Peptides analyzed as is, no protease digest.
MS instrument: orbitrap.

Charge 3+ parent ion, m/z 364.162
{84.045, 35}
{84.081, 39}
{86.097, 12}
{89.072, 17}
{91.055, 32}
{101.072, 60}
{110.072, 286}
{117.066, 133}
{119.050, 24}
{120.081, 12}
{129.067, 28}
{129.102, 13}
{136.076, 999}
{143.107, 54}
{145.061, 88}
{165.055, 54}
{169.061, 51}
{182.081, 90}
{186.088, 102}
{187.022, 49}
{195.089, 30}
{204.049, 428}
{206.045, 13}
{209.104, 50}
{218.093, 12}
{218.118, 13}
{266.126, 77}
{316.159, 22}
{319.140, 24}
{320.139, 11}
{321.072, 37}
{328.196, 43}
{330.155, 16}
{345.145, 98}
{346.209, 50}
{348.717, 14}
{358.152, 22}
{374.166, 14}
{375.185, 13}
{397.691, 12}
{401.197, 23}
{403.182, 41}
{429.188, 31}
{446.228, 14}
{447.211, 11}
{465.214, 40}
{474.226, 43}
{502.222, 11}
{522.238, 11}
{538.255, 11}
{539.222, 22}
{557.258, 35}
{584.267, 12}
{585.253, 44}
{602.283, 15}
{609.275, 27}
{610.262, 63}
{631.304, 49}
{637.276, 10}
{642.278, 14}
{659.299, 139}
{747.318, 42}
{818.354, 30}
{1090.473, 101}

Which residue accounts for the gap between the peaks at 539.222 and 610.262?
It works out to 71.040, which fits alanine (A) (residue mass 71.037).

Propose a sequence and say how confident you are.
SGQAHAGHYY
Estimated confidence: confident, 99%

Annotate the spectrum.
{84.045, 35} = Q-NH3 immonium
{84.081, 39} = ?
{86.097, 12} = ?
{89.072, 17} = ?
{91.055, 32} = ?
{101.072, 60} = Q immonium
{110.072, 286} = H immonium
{117.066, 133} = a2
{119.050, 24} = ?
{120.081, 12} = ?
{129.067, 28} = int(AG)
{129.102, 13} = ?
{136.076, 999} = Y immonium
{143.107, 54} = ?
{145.061, 88} = b2
{165.055, 54} = ?
{169.061, 51} = ?
{182.081, 90} = y1
{186.088, 102} = int(GQ)
{187.022, 49} = ?
{195.089, 30} = int(GH)
{204.049, 428} = ?
{206.045, 13} = ?
{209.104, 50} = int(AH)
{218.093, 12} = ?
{218.118, 13} = ?
{266.126, 77} = int(HAG)
{316.159, 22} = ?
{319.140, 24} = ?
{320.139, 11} = ?
{321.072, 37} = ?
{328.196, 43} = ?
{330.155, 16} = ?
{345.145, 98} = y2
{346.209, 50} = ?
{348.717, 14} = ?
{358.152, 22} = precursor-H2O(3+)
{374.166, 14} = y6(2+)
{375.185, 13} = ?
{397.691, 12} = ?
{401.197, 23} = ?
{403.182, 41} = int(HAGH)
{429.188, 31} = int(AGHY)
{446.228, 14} = ?
{447.211, 11} = ?
{465.214, 40} = ?
{474.226, 43} = ?
{502.222, 11} = y9(2+)
{522.238, 11} = ?
{538.255, 11} = ?
{539.222, 22} = y4
{557.258, 35} = ?
{584.267, 12} = ?
{585.253, 44} = ?
{602.283, 15} = ?
{609.275, 27} = b7
{610.262, 63} = y5
{631.304, 49} = ?
{637.276, 10} = ?
{642.278, 14} = ?
{659.299, 139} = ?
{747.318, 42} = y6
{818.354, 30} = y7
{1090.473, 101} = precursor

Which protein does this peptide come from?
Ubiquitin carboxyl-terminal hydrolase 24 (USP24, Q9UPU5), residues 1963 to 1972.

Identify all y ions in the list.
y1, y2, y4, y5, y6, y7 and y9.

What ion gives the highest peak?
m/z 136.076 corresponds to Y immonium, i.e. the immonium ion of tyrosine.

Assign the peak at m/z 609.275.
m/z 609.275: b7, the first 7 residues (SGQAHAG), charge 1+.